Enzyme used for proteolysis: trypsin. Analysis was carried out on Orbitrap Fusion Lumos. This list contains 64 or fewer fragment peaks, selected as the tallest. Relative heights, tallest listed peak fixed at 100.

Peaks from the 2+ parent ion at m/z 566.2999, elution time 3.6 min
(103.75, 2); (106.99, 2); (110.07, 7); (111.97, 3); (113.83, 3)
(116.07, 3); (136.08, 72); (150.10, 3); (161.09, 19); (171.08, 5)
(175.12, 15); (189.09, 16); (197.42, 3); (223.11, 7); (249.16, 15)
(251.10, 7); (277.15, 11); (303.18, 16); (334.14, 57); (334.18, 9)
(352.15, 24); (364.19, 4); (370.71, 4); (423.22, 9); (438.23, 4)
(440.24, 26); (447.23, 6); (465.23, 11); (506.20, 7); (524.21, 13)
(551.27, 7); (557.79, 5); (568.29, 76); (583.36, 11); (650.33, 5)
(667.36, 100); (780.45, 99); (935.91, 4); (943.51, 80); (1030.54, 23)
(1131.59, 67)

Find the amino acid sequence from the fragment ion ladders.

The precursor at m/z 566.2999, charge 2+, has a neutral mass of 1130.585 Da.

y series, read from the C-terminus, beginning at water plus a proton (19.018):
y1 175.12: +156.10 = R
y2 303.18: +128.06 = Q
y3 440.24: +137.06 = H
y4 568.29: +128.05 = Q
y5 667.36: +99.07 = V
y6 780.45: +113.09 = L/I
y7 943.51: +163.06 = Y
y8 1030.54: +87.03 = S
Going from the last y ion to the whole peptide (MH+): 101.05 = T

b series, N-terminal residue first, counted from a proton (1.007):
b2 189.09: +188.08 = tentatively S + T, order unknown
b3 352.15: +163.06 = Y
b4 465.23: +113.08 = L/I

Match = TSYLVQHQR, mass (calc.) = 1130.583 Da. Note that the steps do not separate L from I.

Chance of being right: 99%
Fragment assignments: {"175.12": "y1 +R", "303.18": "y2 +Q", "440.24": "y3 +H", "568.29": "y4 +Q", "667.36": "y5 +V", "334.18": "y5^2", "780.45": "y6 +L", "943.51": "y7 +Y", "1030.54": "y8 +S", "189.09": "b2 +TS", "352.15": "b3 +Y", "465.23": "b4 +L", "551.27": "y4-NH3", "650.33": "y5-NH3", "171.08": "b2-H2O", "334.14": "b3-H2O", "161.09": "a2", "1131.59": "precursor", "223.11": "internal SY-CO", "249.16": "internal YL-CO", "251.10": "internal SY", "277.15": "internal YL", "364.19": "internal SYL", "110.07": "immonium H", "136.08": "immonium Y"}